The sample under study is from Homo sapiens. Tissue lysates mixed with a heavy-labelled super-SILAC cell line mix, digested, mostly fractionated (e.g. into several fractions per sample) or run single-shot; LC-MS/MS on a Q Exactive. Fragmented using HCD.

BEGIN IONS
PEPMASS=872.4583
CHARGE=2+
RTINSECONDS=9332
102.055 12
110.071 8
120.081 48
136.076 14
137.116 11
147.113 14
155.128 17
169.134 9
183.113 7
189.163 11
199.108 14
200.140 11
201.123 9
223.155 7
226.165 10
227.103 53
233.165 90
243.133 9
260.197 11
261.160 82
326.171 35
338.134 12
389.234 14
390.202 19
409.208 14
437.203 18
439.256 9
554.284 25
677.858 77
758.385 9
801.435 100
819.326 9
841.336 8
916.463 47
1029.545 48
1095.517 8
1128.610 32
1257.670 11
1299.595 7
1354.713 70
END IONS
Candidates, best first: {"FLEPEVLDPESVELK": "very strong"}
Precursor mass error: +2.4 ppm; Intensity explained: 78%; Bonds covered: 8 of 14; Residues whose order the peaks leave open: F1-L2, P4-E5, P9-E13
Fragment annotation:
102.055	immonium E
120.081	immonium F
147.113	y1
199.108	internal EP-CO
227.103	internal EP
233.165	a2
243.133	internal LE
260.197	y2
261.160	b2
326.171	internal PEV
390.202	b3
439.256	internal PEVL
554.284	internal PEVLD
677.858	y12++
801.435	y7
916.463	y8
1029.545	y9
1128.610	y10
1354.713	y12